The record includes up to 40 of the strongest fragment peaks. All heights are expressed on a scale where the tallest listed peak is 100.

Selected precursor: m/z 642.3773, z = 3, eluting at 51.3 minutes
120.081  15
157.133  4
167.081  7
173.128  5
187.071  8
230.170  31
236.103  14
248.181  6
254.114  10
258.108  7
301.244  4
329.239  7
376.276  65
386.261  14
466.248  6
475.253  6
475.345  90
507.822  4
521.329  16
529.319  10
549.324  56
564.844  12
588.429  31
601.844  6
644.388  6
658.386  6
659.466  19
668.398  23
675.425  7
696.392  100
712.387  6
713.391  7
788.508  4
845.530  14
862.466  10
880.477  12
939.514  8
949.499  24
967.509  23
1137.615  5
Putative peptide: (+229.16)-VGYFPSSLGEAIVK(+229.16) (confidence 0.99)
Chemical formula: C85[13C]8H147N17[15N]2O24
Precursor error: +1.3 ppm
Share of listed intensity explained: 83%
Cleavages seen: 12 of 13
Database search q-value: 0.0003
Species: Rattus norvegicus
Precursor neutral mass: 1924.110 Da
Residues the ladder does not order: P5-S6
Ions assigned: 696.39 b4+ | 475.35 y2+ | 376.28 y1+ | 549.32 b3+ | 588.43 y3+ | 230.17 cleaved tag | 949.50 b7-H2O+ | 967.51 b7+ | 668.40 a4+ | 659.47 y4+ | 521.33 a3+ | 120.08 imm F | 845.53 y6+ | 386.26 b2+ | 880.48 b6+ | 862.47 b6-H2O+ | 939.51 a7+ | 187.07 internal-GE | 258.11 internal-GEA | 329.24 b1+ | 1137.62 b9+ | 788.51 y5+ | 301.24 a1+

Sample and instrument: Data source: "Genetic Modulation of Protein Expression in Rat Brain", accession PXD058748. The biological source of the sample is Rattus norvegicus. Proteins were proteolysed with trypsin. Measured on Orbitrap Fusion (HCD).